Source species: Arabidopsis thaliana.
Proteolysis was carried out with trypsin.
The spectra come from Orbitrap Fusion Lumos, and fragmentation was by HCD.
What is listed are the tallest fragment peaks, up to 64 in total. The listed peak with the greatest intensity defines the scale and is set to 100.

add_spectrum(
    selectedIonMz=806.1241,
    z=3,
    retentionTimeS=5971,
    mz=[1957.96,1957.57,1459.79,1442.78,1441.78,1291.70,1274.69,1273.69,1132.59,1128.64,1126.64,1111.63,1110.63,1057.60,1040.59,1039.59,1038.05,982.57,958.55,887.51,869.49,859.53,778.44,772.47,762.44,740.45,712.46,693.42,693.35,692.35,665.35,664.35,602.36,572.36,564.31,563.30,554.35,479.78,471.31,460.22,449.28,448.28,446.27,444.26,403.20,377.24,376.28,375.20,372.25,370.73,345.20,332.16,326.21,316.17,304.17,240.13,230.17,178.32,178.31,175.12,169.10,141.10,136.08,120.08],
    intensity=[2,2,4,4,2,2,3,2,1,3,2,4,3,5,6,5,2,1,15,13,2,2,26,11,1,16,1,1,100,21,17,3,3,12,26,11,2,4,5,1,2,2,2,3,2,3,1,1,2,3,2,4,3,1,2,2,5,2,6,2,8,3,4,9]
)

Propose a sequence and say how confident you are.
[+229.1629]-AAVTPAFAPAYAGINGLGVSLAR
How sure: 99%
Not ruled out: none

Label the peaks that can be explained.
120.08 -> Imm-F, 136.08 -> Imm-Y, 175.12 -> y(1), 230.17 -> tag ion, 240.13 -> internal APA, 316.17 -> internal PAF, 332.16 -> internal PAY, 372.25 -> b(2), 403.20 -> internal APAY, 446.27 -> y(4), 460.22 -> internal PAYAG, 471.31 -> b(3), 554.35 -> b(4)-H2O, 572.36 -> b(4), 602.36 -> y(6), 712.46 -> a(6), 740.45 -> b(6), 772.47 -> y(8), 869.49 -> y(9)-NH3, 958.55 -> b(8), 982.57 -> y(10)-NH3, 1039.59 -> y(11)-NH3, 1040.59 -> y(11)-NH3 iso1, 1110.63 -> y(12)-NH3, 1111.63 -> y(12)-NH3 iso1, 1126.64 -> b(10), 1273.69 -> y(13)-NH3, 1274.69 -> y(13)-NH3 iso1, 1441.78 -> y(15)-NH3, 1442.78 -> y(15)-NH3 iso1